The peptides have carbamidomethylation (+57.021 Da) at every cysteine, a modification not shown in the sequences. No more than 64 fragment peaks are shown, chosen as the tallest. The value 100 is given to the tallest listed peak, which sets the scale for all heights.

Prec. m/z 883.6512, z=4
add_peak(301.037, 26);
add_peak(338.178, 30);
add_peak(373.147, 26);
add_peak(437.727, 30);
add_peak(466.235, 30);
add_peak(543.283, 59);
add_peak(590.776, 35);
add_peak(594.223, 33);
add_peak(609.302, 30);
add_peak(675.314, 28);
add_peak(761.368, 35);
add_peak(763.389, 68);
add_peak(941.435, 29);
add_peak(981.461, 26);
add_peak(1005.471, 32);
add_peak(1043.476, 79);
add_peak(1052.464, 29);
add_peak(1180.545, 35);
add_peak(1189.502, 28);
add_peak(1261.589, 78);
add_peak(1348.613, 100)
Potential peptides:
#1 LHSSHAQLGATFEEATGWEMPAHYGDVAAEYR - highly likely
Formula: C156H223N43O50S | Monoisotopic mass: 3530.5950 Da | Backbone bonds with an ion: 9 of 31 | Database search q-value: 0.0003 | From protein: Putative Aminomethyltransferase, glycine cleavage system T protein (NITMOv2_0944, A0A0K2G8U3) | Taxon: Nitrospira moscoviensis | Observed mass: 3530.576 Da | Order taken from the database: L1-S3, S4-Q7, A10-E14, A15-M20, P21-A22, Y24-V27, A28-R32
Explained peaks: {"y5": 609.30, "y9": 1043.48, "y10": 1180.55, "y10^2": 590.78, "y12": 1348.61, "y18^3": 675.31, "b3": 338.18, "b7": 761.37, "b8^2": 437.73, "b9^2": 466.24, "b11-H2O^2": 543.28, "internal-GWE": 373.15}

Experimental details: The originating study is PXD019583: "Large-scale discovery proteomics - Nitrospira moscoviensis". Sample source (organism): Nitrospira moscoviensis. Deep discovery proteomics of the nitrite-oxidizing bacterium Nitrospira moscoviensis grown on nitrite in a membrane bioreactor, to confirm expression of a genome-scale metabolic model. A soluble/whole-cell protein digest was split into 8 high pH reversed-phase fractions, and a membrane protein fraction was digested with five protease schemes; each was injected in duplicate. Sample conditions: run type: fraction series; strain: M-1; genome: NZ_CP011801.1; material: cells; medium: NOB mineral salts medium with nitrite; setting: membrane bioreactor, steady state; extract: soluble protein fraction, high pH reversed-phase fractionated; fraction: high pH fraction 6. The peptides result from digestion with trypsin. Note that the instrument was Q Exactive.